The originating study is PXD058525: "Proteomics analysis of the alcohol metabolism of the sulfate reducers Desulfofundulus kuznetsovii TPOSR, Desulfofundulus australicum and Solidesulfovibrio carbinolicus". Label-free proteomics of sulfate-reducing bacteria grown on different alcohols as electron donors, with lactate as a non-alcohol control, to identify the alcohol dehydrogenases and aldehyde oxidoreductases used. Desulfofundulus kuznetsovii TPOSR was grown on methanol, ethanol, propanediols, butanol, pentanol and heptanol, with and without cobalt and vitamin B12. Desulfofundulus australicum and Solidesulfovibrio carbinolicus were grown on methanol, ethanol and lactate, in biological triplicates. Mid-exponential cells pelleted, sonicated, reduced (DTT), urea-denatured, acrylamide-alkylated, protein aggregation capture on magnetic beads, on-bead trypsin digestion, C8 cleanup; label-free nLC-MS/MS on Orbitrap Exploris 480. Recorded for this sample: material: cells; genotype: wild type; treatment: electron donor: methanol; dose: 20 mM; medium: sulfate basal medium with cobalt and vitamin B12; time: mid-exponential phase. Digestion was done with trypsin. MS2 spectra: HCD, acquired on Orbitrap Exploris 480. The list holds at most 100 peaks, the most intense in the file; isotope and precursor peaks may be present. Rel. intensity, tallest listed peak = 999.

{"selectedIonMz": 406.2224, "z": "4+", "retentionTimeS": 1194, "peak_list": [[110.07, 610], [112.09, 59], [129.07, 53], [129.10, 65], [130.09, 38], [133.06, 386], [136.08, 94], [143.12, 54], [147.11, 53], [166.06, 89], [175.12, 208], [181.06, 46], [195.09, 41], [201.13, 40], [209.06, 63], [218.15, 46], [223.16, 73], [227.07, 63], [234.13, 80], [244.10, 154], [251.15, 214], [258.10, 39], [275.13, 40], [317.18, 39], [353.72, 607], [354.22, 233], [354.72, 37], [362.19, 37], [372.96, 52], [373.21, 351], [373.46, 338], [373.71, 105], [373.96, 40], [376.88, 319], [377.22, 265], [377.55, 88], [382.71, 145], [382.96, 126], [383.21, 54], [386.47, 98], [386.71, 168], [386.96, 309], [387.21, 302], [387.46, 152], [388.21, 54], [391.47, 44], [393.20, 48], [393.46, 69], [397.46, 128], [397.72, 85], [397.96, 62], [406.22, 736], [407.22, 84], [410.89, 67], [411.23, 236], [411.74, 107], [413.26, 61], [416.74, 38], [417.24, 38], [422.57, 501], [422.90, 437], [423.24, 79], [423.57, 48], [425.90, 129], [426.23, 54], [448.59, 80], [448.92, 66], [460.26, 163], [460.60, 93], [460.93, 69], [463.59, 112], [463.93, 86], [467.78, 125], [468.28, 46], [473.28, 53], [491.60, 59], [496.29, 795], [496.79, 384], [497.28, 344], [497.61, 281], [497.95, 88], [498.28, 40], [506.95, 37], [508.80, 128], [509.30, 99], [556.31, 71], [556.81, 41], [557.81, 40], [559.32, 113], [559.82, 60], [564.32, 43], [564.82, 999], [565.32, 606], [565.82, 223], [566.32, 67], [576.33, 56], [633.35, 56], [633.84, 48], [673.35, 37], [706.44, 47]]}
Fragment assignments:
110.07,imm H
112.09,imm R-NH3
136.08,imm Y
175.12,y(1)
195.09,internal HG
223.16,internal LH-CO
227.07,b(2)-NH3
244.10,b(2)
251.15,internal LH
275.13,internal HH
317.18,y(10)⁴⁺
353.72,y(5)²⁺
354.22,y(5)²⁺ iso1
354.72,y(5)²⁺ iso2
376.88,y(9)³⁺
377.22,y(9)³⁺ iso1
377.55,y(9)³⁺ iso2
388.21,internal LHH
411.23,y(6)²⁺
411.74,y(6)²⁺ iso1
413.26,y(3)-NH3
422.57,y(10)³⁺
422.90,y(10)³⁺ iso1
423.24,y(10)³⁺ iso2
423.57,y(10)³⁺ iso3
460.26,y(11)³⁺
460.60,y(11)³⁺ iso1
460.93,y(11)³⁺ iso2
467.78,y(7)²⁺
468.28,y(7)²⁺ iso1
496.29,y(8)²⁺
496.79,y(8)²⁺ iso1
556.31,y(9)-NH3²⁺
556.81,y(9)-NH3²⁺ iso1
564.82,y(9)²⁺
565.32,y(9)²⁺ iso1
565.82,y(9)²⁺ iso2
566.32,y(9)²⁺ iso3
576.33,y(4)-NH3
633.35,y(10)²⁺
706.44,y(5)
Shortlist:
#1 DQLHHGLDLYVRR	confident, 99%
Modified residues: none | Chemical formula: C71H112N24O20 | Share of listed intensity explained: 56% | Cleavages seen: 8 of 12 | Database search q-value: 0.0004 | Order not fixed by the main ion series: D1-Q2, L9-R12